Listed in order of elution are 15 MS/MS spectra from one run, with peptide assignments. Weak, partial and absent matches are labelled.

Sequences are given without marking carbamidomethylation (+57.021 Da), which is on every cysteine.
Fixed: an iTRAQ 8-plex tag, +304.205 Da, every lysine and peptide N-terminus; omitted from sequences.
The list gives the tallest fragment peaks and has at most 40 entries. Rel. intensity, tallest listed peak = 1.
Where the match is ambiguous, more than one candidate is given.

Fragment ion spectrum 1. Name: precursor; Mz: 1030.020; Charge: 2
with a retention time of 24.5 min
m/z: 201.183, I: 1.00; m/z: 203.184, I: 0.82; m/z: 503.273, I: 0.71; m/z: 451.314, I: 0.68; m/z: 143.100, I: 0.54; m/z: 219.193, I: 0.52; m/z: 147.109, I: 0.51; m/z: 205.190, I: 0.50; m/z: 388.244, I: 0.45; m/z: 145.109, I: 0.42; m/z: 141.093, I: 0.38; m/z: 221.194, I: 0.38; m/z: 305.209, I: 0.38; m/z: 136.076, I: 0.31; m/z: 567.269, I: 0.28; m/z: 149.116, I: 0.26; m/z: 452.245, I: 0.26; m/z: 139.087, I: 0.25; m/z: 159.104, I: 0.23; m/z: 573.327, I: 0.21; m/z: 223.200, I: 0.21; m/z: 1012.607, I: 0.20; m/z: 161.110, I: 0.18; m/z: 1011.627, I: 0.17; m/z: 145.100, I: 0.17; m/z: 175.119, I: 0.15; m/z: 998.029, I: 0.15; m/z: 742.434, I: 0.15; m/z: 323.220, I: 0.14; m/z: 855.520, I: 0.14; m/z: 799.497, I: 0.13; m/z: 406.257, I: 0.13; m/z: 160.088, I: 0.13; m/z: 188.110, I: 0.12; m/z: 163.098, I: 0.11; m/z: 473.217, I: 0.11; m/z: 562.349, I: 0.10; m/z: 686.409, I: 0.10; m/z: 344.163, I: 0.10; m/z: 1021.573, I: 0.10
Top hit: no confident match

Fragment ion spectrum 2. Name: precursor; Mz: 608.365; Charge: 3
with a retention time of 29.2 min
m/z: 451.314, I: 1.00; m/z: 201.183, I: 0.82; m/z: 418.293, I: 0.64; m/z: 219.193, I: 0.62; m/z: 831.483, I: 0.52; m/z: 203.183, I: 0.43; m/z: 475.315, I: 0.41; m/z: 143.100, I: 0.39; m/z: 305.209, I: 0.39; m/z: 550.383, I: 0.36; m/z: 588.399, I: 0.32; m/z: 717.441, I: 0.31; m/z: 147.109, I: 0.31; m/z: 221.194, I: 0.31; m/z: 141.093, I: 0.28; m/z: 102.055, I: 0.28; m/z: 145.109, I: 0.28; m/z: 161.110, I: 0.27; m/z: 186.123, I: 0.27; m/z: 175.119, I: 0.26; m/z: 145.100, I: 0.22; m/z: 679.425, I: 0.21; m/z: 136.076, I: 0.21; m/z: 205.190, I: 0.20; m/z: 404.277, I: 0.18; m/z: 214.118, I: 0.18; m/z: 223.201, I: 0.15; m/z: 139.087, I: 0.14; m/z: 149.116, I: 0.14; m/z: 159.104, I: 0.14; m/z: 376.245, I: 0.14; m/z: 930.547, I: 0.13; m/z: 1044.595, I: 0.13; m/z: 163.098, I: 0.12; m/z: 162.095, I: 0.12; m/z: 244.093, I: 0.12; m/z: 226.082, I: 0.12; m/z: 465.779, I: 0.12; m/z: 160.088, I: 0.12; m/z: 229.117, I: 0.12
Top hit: LGLENVNVEVK picked at isotope +1
Confidence in the match: 99%
Identified fragments: 451.314: y1, 550.383: y2, 679.425: y3, 418.293: b1, 475.315: b2, 588.399: b3, 717.441: b4, 831.483: b5, 930.547: b6, 1044.595: b7, 102.055: Imm-E, 305.209: cleaved tag

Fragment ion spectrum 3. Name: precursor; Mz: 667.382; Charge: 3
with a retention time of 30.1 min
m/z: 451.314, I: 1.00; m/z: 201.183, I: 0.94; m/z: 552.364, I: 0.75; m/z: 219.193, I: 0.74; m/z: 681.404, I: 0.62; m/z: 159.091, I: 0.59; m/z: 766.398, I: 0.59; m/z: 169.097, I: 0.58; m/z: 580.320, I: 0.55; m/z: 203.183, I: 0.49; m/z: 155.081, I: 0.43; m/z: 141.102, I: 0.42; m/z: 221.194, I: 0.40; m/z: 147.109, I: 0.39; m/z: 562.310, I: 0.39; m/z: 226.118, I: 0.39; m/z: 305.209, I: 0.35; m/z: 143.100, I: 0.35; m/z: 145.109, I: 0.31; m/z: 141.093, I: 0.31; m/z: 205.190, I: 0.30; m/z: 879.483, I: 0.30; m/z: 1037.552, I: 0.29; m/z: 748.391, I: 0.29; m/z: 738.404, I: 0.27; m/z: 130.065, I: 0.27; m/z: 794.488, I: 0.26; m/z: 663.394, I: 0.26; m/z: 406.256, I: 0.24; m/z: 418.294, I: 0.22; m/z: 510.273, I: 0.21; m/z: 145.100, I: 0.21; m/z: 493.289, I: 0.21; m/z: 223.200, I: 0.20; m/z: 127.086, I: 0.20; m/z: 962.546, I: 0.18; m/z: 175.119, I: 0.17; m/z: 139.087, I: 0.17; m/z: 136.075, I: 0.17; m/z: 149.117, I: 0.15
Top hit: TSSWLTGPAIETK picked at isotope +1
Confidence in the match: 99%
Identified fragments: 451.314: y1, 552.364: y2, 681.404: y3, 794.488: y4, 406.256: b1, 493.289: b2, 580.320: b3, 766.398: b4, 879.483: b5, 1037.552: b7, 663.394: y3-H2O, 562.310: b3-H2O, 748.391: b4-H2O, 738.404: a4, 127.086: GP-CO internal, 141.102: PA-CO internal, 155.081: GP internal, 169.097: PA internal, 226.118: GPA internal, 159.091: Imm-W, 305.209: cleaved tag

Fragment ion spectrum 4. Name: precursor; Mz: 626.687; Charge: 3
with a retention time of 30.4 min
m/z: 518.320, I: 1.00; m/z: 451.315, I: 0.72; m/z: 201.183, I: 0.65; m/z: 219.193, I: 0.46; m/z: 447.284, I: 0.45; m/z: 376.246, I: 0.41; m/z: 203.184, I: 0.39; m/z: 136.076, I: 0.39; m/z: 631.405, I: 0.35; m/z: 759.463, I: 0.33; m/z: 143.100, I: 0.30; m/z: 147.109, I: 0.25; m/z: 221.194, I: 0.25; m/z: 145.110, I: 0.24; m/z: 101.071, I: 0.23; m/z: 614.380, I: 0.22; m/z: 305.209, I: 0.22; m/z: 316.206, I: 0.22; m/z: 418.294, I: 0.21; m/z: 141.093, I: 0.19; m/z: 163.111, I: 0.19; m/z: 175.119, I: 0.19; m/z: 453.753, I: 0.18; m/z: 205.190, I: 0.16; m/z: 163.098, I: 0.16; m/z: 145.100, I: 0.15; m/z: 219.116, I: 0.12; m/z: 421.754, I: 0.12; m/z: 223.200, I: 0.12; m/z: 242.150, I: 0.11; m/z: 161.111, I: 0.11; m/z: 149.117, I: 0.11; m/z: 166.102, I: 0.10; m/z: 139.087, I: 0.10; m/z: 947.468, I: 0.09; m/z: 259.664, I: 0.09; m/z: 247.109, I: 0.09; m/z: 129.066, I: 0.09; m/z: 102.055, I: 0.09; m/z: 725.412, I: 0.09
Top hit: AAALQM[Oxidation]VEQYK picked at isotope +2
Confidence in the match: 99%
Identified fragments: 451.315: y1, 614.380: y2, 376.246: b1, 447.284: b2, 518.320: b3, 631.405: b4, 759.463: b5, 725.412: y3-NH3, 101.071: Imm-Q, 102.055: Imm-E, 136.076: Imm-Y, 305.209: cleaved tag

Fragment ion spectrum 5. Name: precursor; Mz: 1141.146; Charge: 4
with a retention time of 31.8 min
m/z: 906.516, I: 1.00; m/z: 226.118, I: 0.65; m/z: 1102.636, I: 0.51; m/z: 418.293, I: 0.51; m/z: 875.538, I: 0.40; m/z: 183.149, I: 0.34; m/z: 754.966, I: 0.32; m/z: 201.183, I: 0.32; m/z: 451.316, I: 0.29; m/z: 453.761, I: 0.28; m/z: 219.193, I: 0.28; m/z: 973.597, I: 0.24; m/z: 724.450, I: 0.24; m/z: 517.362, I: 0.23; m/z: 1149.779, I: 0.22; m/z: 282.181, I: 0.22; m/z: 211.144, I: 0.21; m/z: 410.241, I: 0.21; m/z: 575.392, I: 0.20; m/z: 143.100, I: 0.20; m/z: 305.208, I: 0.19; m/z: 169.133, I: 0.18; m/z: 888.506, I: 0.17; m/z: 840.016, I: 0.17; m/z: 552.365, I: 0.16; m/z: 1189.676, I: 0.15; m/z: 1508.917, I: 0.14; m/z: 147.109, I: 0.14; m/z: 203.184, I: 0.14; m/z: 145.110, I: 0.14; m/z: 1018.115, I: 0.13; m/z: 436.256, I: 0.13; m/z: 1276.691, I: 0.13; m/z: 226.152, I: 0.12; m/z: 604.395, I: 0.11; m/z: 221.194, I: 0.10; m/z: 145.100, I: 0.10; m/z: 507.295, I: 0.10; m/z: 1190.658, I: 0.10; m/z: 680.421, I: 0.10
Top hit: IVSIKPFN[Deamidated]GIAPVATVSSASTPQPIAQSSPVPEQTK picked at isotope +1
Confidence in the match: 85%
Alternative assignments: another sequence or form (confidence 15%)
Identified fragments: 451.316: y1, 552.365: y2, 680.421: y3, 906.516: y5, 453.761: y5++, 1102.636: y7, 1189.676: y8, 1276.691: y9, 418.293: b1, 517.362: b2, 604.395: b3, 1149.779: b5, 575.392: b5++, 1508.917: b8, 754.966: b8++, 840.016: b10++, 875.538: b11++, 973.597: b13++, 888.506: y5-H2O, 183.149: PI-CO internal, 211.144: PI internal, 226.118: PQ internal, 282.181: IAP internal, 410.241: QPIA internal, 436.256: PQPI internal

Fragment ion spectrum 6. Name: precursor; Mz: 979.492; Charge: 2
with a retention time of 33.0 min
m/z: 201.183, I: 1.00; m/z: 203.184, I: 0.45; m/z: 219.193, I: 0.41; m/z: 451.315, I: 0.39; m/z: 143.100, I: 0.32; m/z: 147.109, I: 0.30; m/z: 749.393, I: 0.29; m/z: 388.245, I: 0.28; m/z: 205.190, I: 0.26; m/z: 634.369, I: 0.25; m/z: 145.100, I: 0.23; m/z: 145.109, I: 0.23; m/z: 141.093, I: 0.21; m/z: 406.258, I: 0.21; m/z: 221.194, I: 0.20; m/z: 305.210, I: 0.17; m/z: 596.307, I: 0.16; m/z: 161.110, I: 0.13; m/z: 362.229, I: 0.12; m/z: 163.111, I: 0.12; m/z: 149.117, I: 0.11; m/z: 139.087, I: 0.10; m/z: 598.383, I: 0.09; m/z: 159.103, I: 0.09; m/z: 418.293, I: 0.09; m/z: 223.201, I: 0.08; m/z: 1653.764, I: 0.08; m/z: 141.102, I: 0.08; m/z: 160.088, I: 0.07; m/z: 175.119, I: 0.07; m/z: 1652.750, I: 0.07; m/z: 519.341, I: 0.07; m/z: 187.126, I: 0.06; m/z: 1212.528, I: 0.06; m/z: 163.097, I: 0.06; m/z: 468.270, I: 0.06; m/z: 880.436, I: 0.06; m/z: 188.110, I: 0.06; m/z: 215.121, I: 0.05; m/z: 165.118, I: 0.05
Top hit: TLDDMCGGGFFK picked at isotope +2
Confidence in the match: 99%
Identified fragments: 451.315: y1, 598.383: y2, 406.258: b1, 519.341: b2, 634.369: b3, 749.393: b4, 880.436: b5, 305.210: cleaved tag

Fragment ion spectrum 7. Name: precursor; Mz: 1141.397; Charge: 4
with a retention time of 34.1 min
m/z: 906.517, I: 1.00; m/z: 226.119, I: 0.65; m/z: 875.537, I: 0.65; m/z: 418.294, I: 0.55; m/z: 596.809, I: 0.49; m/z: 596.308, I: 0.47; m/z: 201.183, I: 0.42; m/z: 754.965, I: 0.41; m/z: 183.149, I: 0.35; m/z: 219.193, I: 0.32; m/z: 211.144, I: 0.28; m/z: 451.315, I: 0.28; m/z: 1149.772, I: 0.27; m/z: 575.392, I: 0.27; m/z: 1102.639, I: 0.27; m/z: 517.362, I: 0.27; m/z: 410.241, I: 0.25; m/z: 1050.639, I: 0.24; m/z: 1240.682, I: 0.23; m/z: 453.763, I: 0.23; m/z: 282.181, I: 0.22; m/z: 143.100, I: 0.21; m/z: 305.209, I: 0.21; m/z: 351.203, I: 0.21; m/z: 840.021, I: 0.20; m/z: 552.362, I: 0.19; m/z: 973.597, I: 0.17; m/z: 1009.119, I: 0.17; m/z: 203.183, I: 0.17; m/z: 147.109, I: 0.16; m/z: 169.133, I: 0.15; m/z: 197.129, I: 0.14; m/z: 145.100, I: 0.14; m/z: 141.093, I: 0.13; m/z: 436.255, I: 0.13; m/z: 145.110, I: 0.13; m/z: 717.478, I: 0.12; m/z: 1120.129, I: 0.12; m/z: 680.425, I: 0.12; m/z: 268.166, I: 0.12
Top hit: IVSIKPFN[Deamidated]GIAPVATVSSASTPQPIAQSSPVPEQTK picked at isotope +2
Confidence in the match: 90%
Identified fragments: 451.315: y1, 552.362: y2, 680.425: y3, 906.517: y5, 453.763: y5++, 1102.639: y7, 418.294: b1, 517.362: b2, 717.478: b4, 1149.772: b5, 575.392: b5++, 754.965: b8++, 840.021: b10++, 875.537: b11++, 973.597: b13++, 1009.119: b14++, 1050.639: b15-H2O++, 169.133: PV-CO internal, 183.149: PI-CO internal, 197.129: PV internal, 211.144: PI internal, 226.119: PQ internal, 268.166: APV internal, 282.181: IAP internal, 410.241: QPIA internal, 436.255: PQPI internal, 305.209: cleaved tag

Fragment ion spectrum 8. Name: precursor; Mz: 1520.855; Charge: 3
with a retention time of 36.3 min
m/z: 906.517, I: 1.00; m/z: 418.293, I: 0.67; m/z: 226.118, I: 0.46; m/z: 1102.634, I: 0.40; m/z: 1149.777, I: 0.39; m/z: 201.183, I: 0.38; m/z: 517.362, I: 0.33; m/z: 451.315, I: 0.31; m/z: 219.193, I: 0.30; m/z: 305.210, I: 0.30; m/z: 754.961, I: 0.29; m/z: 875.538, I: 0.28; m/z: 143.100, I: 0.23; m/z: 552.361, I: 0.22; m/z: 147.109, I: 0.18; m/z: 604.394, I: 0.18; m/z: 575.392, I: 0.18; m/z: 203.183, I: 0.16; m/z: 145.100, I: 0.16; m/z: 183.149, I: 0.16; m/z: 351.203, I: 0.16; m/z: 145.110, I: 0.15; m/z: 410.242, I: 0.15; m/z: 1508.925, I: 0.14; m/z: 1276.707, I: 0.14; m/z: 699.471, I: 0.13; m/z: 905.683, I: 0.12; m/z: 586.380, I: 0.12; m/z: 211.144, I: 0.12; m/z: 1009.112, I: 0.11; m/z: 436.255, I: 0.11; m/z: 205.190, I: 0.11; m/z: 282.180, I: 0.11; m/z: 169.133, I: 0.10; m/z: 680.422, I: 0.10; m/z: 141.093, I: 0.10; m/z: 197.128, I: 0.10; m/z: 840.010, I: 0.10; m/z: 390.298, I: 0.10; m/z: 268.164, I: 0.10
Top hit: IVSIKPFN[Deamidated]GIAPVATVSSASTPQPIAQSSPVPEQTK
Confidence in the match: 85%
Alternative assignments: another sequence or form (confidence 15%)
Identified fragments: 451.315: y1, 552.361: y2, 680.422: y3, 906.517: y5, 1102.634: y7, 1276.707: y9, 418.293: b1, 517.362: b2, 604.394: b3, 1149.777: b5, 575.392: b5++, 1508.925: b8, 754.961: b8++, 840.010: b10++, 875.538: b11++, 1009.112: b14++, 586.380: b3-H2O, 699.471: b4-H2O, 390.298: a1, 169.133: PV-CO internal, 183.149: PI-CO internal, 197.128: PV internal, 211.144: PI internal, 226.118: PQ internal, 268.164: APV internal, 282.180: IAP internal, 436.255: PQPI internal, 305.210: cleaved tag

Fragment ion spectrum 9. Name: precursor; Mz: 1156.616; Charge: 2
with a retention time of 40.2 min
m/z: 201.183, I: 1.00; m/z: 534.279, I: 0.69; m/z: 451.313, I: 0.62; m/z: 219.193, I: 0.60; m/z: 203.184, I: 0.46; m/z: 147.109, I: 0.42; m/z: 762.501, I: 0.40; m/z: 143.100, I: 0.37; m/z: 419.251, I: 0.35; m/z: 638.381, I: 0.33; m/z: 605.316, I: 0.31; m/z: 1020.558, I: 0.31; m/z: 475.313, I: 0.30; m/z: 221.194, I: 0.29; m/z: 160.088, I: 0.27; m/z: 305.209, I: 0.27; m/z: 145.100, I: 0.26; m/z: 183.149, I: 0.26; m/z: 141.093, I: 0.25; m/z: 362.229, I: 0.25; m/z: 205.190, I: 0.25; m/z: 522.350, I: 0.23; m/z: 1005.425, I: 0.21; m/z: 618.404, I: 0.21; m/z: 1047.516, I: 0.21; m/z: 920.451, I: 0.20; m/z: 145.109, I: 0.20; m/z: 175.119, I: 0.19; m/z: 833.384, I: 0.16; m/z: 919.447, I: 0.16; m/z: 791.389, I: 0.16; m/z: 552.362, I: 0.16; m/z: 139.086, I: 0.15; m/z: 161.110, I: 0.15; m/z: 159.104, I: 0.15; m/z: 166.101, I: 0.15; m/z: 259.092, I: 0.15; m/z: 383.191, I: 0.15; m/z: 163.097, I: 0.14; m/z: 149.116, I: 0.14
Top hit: NDAWQQLQEELEAK picked at isotope +2
Confidence in the match: 98%
Identified fragments: 451.313: y1, 522.350: y2, 419.251: b1, 534.279: b2, 605.316: b3, 791.389: b4, 919.447: b5, 1047.516: b6, 305.209: cleaved tag, 920.451: b5 isotope

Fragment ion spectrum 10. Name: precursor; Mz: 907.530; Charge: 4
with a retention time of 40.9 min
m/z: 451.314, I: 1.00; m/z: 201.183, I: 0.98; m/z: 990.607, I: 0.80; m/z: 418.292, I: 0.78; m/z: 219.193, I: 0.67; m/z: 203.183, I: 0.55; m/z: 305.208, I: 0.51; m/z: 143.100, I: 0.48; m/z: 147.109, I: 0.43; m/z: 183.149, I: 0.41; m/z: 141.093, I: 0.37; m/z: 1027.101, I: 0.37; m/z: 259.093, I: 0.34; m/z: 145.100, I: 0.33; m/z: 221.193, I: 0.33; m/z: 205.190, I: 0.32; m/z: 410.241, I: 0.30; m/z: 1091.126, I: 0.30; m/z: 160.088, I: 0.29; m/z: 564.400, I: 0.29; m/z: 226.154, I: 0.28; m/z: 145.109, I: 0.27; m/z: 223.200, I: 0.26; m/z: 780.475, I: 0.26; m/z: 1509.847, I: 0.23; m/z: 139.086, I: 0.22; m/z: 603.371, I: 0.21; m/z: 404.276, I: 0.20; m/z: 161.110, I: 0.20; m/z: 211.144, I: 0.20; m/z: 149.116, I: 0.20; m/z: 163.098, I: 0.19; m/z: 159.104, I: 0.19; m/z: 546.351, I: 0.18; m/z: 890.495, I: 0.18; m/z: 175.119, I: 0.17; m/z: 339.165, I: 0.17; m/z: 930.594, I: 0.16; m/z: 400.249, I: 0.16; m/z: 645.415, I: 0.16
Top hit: LGQLTLIQIDRPLTADQPSATVPLSELK picked at isotope +1
Confidence in the match: 90%
Identified fragments: 451.314: y1, 564.400: y2, 780.475: y4, 990.607: y6, 418.292: b1, 603.371: b3, 930.594: b6, 1027.101: b16++, 1091.126: b17++

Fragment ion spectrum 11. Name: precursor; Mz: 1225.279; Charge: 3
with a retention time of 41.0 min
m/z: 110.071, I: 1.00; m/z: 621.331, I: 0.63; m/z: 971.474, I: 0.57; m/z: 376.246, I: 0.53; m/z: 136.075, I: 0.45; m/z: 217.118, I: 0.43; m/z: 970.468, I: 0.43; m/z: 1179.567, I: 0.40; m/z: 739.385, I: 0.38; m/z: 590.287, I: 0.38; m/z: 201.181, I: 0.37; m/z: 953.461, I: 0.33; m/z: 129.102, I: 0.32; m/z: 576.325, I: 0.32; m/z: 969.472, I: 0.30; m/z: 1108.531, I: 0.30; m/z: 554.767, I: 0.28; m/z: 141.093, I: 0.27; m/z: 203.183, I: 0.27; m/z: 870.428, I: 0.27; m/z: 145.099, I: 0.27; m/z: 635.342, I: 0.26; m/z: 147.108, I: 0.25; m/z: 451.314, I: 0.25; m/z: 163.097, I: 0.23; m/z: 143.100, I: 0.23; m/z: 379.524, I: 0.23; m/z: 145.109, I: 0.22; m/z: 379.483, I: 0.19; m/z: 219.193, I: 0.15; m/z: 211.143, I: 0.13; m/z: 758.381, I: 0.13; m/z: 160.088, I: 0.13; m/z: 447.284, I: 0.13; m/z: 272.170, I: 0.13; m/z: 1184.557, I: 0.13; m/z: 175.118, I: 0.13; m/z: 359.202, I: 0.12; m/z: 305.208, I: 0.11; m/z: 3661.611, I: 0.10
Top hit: AAEYMTHAPLGSLNSVGGVITDVN[Deamidated]SFNYVSPR picked at isotope +2
Confidence in the match: 45%
Alternative assignments: AAEYMTHAPLGSLN[Deamidated]SVGGVITDVNSFNYVSPR picked at isotope +2 (confidence 20%); AAEYMTHAPLGSLNSVGGVITDVNSFN[Deamidated]YVSPR picked at isotope +2 (confidence 15%); AAEYMTHAPLGSLNSVGGVITDVNSFNYVSPR picked at isotope +3 (confidence 10%)
Either deamidation, or the instrument picked a heavier isotope.
Identified fragments, taking the likeliest candidate: 175.118: y1, 272.170: y2, 359.202: y3, 621.331: y5, 969.472: y8, 376.246: b1, 447.284: b2, 576.325: b3, 739.385: b4, 870.428: b5, 971.474: b6, 1108.531: b7, 554.767: b7++, 1179.567: b8, 590.287: b8++, 953.461: b6-H2O, 758.381: b12-H2O++, 211.143: PL internal, 110.071: Imm-H, 136.075: Imm-Y, 305.208: cleaved tag, 970.468: y8 isotope

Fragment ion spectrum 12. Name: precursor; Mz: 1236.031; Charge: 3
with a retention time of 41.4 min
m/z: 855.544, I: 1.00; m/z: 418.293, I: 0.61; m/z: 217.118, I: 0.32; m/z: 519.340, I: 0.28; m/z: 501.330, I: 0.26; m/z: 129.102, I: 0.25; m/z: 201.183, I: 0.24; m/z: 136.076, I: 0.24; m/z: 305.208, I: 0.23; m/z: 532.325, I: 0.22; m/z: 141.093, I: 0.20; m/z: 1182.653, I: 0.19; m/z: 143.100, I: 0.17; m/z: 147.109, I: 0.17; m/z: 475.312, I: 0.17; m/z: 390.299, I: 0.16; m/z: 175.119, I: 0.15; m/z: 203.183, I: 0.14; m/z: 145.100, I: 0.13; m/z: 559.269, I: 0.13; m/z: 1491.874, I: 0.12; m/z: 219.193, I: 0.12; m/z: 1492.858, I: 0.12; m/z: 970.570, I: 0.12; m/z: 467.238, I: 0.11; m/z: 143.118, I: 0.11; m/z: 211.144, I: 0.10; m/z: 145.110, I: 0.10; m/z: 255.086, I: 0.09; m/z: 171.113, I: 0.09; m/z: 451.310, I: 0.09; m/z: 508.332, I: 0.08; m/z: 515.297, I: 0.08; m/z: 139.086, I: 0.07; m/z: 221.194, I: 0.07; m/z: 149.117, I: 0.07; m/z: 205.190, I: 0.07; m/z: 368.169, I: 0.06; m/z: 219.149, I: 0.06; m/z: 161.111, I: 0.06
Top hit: ITPPTTGSTITFSDGKPLVPDDPIIPFIR picked at isotope +2
Confidence in the match: 90%
Identified fragments: 175.119: y1, 532.325: y4, 855.544: y7, 970.570: y8, 1182.653: y10, 1491.874: y13, 418.293: b1, 519.340: b2, 515.297: y4-NH3, 501.330: b2-H2O, 390.299: a1, 211.144: PL internal

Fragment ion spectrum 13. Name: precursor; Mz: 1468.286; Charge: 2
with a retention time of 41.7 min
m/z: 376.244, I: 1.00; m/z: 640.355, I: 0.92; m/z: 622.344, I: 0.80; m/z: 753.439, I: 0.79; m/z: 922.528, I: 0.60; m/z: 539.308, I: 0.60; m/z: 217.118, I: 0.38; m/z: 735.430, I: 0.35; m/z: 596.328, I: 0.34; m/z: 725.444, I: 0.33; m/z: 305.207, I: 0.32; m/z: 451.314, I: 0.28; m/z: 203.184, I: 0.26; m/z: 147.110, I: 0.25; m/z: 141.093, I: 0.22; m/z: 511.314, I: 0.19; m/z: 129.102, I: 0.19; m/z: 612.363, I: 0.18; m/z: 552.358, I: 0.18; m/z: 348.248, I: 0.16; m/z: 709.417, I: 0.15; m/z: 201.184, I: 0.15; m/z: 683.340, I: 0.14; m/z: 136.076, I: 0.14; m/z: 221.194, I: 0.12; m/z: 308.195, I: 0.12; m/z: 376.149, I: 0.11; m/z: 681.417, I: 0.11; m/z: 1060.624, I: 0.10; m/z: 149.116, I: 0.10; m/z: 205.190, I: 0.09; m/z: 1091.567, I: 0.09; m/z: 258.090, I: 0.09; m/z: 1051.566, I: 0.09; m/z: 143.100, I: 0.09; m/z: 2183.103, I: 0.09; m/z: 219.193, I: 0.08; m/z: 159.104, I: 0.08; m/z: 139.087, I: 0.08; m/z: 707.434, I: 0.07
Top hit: AYTLPPLPYDYTALEPCITK picked at isotope +1
Confidence in the match: 90%
Identified fragments: 451.314: y1, 552.358: y2, 922.528: y5, 1051.566: y6, 1091.567: y16++, 376.244: b1, 539.308: b2, 640.355: b3, 753.439: b4, 1060.624: b7, 622.344: b3-H2O, 735.430: b4-H2O, 348.248: a1, 511.314: a2, 612.363: a3, 725.444: a4, 258.090: PC internal, 308.195: LPP internal, 376.149: PYD internal, 136.076: Imm-Y, 305.207: cleaved tag

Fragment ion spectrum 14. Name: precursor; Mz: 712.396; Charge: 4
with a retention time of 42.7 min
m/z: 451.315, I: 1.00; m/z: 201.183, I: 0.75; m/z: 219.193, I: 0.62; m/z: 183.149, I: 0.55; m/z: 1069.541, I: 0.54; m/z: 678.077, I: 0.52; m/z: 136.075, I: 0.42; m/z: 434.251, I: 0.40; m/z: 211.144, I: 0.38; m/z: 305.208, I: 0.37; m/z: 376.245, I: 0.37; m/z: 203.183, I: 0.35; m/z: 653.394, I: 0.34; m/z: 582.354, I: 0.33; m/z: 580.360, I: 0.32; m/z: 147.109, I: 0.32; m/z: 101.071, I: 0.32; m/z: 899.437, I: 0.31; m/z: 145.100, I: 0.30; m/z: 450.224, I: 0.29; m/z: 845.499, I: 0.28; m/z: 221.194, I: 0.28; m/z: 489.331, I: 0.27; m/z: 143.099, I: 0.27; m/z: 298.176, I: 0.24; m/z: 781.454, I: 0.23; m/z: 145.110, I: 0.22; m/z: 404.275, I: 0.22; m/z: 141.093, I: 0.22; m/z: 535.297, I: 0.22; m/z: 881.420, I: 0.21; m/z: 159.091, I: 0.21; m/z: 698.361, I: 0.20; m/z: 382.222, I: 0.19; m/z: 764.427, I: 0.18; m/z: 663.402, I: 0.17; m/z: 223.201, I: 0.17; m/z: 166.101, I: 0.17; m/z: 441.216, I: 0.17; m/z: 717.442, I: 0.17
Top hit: ETYNSLGVPISSTVQAIQAMK picked at isotope +1
Confidence in the match: 90%
Identified fragments: 451.315: y1, 582.354: y2, 653.394: y3, 781.454: y4, 434.251: b1, 535.297: b2, 698.361: b3, 899.437: b5, 1069.541: b7, 764.427: y4-NH3, 881.420: b5-H2O, 298.176: PIS internal, 101.071: Imm-Q, 136.075: Imm-Y, 305.208: cleaved tag

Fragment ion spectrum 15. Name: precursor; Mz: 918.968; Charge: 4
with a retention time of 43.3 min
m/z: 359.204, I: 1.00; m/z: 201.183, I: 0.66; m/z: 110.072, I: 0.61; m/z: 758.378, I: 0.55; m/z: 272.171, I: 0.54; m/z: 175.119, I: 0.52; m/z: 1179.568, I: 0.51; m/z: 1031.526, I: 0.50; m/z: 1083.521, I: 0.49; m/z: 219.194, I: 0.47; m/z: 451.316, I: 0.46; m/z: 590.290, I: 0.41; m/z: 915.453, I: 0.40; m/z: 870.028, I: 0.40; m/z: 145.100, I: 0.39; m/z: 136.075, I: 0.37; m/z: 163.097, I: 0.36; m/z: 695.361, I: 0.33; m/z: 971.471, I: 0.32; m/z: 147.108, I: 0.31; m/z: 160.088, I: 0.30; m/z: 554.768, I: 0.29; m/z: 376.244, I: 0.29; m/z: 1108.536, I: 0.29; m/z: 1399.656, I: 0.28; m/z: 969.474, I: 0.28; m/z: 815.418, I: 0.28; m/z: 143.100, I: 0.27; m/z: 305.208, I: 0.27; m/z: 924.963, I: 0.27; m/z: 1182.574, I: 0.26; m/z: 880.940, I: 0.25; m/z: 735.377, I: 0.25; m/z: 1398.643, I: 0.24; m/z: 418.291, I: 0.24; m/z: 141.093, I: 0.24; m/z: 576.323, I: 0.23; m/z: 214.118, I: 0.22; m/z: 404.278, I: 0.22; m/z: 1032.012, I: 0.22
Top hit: AAEYMTHAPLGSLNSVGGVITDVNSFNYVSPR picked at isotope +2
Confidence in the match: 80%
Alternative assignments: AAEYMTHAPLGSLN[Deamidated]SVGGVITDVNSFNYVSPR picked at isotope +1 (confidence 10%)
Either deamidation, or the instrument picked a heavier isotope.
Identified fragments, taking the likeliest candidate: 175.119: y1, 272.171: y2, 359.204: y3, 735.377: y6, 969.474: y8, 1083.521: y9, 1182.574: y10, 1398.643: y12, 376.244: b1, 576.323: b3, 971.471: b6, 1108.536: b7, 554.768: b7++, 1179.568: b8, 590.290: b8++, 695.361: b10++, 880.940: b14++, 758.378: b12-H2O++, 915.453: b15-H2O++, 214.118: VN internal, 110.072: Imm-H, 136.075: Imm-Y, 1399.656: y12 isotope

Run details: Organism(s): Microcystis aeruginosa. Experimental condition: strain: FACHB-905; material: cells; medium: BG-11 with varied phosphorus; time: 7 days; mixed conditions: phosphorus 5.4 mg/L (2 replicates), 0.054 mg/L (3 replicates), 0 mg/L (3 replicates); fraction: SCX fraction 6. The enzyme used for digestion was trypsin. Recorded with HCD fragmentation (instrument: Q Exactive HF).